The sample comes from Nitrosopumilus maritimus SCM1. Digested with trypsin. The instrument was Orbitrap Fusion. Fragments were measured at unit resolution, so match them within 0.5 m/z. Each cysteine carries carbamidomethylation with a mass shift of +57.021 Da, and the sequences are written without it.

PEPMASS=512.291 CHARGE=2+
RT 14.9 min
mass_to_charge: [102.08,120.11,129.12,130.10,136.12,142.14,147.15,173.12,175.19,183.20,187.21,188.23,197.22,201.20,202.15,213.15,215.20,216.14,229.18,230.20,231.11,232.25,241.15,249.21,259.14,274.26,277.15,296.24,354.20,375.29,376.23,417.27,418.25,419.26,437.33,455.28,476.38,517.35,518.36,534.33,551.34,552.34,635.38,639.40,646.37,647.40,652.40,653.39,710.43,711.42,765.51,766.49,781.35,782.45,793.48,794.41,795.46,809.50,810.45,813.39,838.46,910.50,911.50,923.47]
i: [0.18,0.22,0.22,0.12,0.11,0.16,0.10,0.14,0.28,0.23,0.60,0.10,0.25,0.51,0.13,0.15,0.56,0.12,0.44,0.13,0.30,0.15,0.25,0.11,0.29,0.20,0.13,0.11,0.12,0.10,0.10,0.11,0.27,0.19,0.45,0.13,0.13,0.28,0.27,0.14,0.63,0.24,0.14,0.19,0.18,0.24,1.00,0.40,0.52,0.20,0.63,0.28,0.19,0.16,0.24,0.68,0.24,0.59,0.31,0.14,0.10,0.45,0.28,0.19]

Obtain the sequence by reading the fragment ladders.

The precursor ion at m/z 512.291 carries charge 2+, so its neutral mass is 1022.567 Da.

The y-ion series, read from the C-terminus, with a start of 19.018 (water plus a proton):
y1 147.15: +128.13 = K/Q
y3 375.29: +228.14 = a mass that would fit D + L/I, or E + V, or M + P, or N + N
y4 476.38: +101.09 = T
y5 639.40: +163.02 = Y
y6 710.43: +71.03 = A
y7 809.50: +99.07 = V
y8 910.50: +101.00 = T
Delta mass, final y ion to intact peptide (MH+): 113.07 = L/I

Combined: LTVAYT{228.14}(K/Q). These steps give only the mass of each gap. Mass does not tell L from I, so L stands for either.

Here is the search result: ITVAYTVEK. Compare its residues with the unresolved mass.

228.14 Da is VE, whose residues add up to 228.111.
Total: 1022.565 Da calculated, 1022.567 Da from the precursor.

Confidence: 0.99
Explained peaks: [(187.21, "a2"), (809.50, "y7"), (215.20, "b2"), (710.43, "y6"), (910.50, "y8"), (810.45, "y7 iso1"), (259.14, "y2-NH3"), (911.50, "y8 iso1"), (197.22, "b2-H2O"), (129.12, "y1-H2O"), (711.42, "y6 iso1"), (639.40, "y5"), (476.38, "y4"), (296.24, "b3-H2O"), (136.12, "imm Y"), (147.15, "y1"), (375.29, "y3")]